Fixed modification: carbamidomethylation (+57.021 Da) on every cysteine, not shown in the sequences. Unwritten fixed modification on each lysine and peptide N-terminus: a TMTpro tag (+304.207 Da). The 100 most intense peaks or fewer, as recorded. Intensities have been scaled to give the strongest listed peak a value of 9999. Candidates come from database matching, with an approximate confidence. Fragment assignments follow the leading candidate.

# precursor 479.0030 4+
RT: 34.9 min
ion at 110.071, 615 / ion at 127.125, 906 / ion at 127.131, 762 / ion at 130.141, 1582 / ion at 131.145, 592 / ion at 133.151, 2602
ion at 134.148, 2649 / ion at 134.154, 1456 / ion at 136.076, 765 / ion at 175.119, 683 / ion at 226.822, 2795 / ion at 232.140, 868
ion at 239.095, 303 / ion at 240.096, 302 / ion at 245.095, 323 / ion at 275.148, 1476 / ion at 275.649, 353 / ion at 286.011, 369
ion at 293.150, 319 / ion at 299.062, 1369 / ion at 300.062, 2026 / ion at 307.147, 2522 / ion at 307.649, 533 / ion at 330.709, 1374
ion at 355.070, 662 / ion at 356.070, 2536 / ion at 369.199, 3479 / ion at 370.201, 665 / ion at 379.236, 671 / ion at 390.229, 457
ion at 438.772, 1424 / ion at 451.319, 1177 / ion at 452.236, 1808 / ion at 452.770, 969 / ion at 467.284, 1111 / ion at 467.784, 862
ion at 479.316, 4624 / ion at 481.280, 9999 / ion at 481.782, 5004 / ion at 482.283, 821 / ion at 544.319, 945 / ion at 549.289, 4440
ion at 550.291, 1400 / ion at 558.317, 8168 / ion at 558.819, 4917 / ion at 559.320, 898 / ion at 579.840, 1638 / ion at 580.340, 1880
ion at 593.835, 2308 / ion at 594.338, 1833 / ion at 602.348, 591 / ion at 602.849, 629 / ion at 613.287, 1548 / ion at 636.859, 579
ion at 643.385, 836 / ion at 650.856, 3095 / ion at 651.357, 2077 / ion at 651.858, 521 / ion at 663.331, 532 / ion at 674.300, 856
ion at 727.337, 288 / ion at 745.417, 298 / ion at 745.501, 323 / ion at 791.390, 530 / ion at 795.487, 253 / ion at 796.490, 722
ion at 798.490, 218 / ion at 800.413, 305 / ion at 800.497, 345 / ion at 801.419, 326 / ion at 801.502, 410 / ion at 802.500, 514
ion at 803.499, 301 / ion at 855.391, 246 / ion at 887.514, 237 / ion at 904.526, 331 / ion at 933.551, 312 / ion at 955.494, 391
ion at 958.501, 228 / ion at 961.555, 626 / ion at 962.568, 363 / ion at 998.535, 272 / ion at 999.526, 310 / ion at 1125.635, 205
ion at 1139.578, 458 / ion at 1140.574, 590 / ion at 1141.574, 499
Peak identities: y1+ 175.12, y2+ 232.14, y3+ 369.20, y5+ 613.29, y5++ 307.15, y6+ 727.34, y8+ 855.39, b4++ 330.71, b5++ 379.24, b6+ 904.53, b6++ 452.77, b7+ 961.56, b7++ 481.28, b9++ 558.32, b10++ 593.84, b11++ 650.86, y4-CH4SO+ 452.24, y5-CH4SO+ 549.29, y5-CH4SO++ 275.15, y6-CH4SO+ 663.33, y8-CH4SO+ 791.39, b4-NH3+ 643.39, internal PM[Oxidation] 245.10, imm. H 110.07, reporter ion 127.13, reporter ion 127.13, reporter ion 130.14, reporter ion 131.15, reporter ion 133.15, reporter ion 134.15, reporter ion 134.15, y5-CH4SO++ M+1 275.65, y5++ M+1 307.65, y3+ M+1 370.20, b7++ M+1 481.78, b7++ M+2 482.28, y5-CH4SO+ M+1 550.29, b9++ M+1 558.82, b9++ M+2 559.32, b10++ M+1 594.34, b11++ M+1 651.36, b11++ M+2 651.86
Call: RAGAPFGPGANPM[Oxidation]HGR
Assignment confidence: high
Calculated mass: 1911.9811 Da
Bond coverage: 11 of 15
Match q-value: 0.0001

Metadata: The digestion used trypsin. Data were collected on Orbitrap Fusion Lumos.